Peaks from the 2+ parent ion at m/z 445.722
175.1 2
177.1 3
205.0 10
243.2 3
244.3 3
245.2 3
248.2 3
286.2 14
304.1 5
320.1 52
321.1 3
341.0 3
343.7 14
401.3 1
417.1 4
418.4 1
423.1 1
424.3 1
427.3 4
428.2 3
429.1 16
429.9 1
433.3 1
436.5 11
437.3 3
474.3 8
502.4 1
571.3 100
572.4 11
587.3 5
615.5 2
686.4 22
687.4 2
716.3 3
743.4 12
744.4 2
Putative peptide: FGDPGIER
Confidence: 0.99
PTMs: none; Calculated monoisotopic mass: 889.4294 Da; Intensity explained: 83%; Bond coverage: 6 of 7; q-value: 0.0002; Measured neutral mass: 889.429 Da; Order not shown by the fragments: G5-I6
Fragment matches: y1 +R = 175.1, y2 +E = 304.1, y4 +GI = 474.3, y5 +P = 571.3, y6 +D = 686.4, y6(2+) = 343.7, y7 +G = 743.4, b2 +FG = 205.0, b3 +D = 320.1, b6 +PGI = 587.3, b7 +E = 716.3, a2 = 177.1, y2-H2O or y5(2+) = 286.2, precursor-H2O(2+) = 436.5, y5 13C = 572.4, y6 13C = 687.4, y7 13C = 744.4

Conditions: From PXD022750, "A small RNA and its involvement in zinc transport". This sample is of Haloferax volcanii origin. The sample: strain: H66; genotype: wild type; material: cells; extract: cytosolic fraction; medium: Hv-Ca medium with uracil; time: exponential phase (OD650 0.6-0.74). The digestion used trypsin. The mass spectrometer used was LTQ Orbitrap Velos, with CID as the fragmentation method. Fragments were measured at unit resolution, so match them within 0.5 m/z.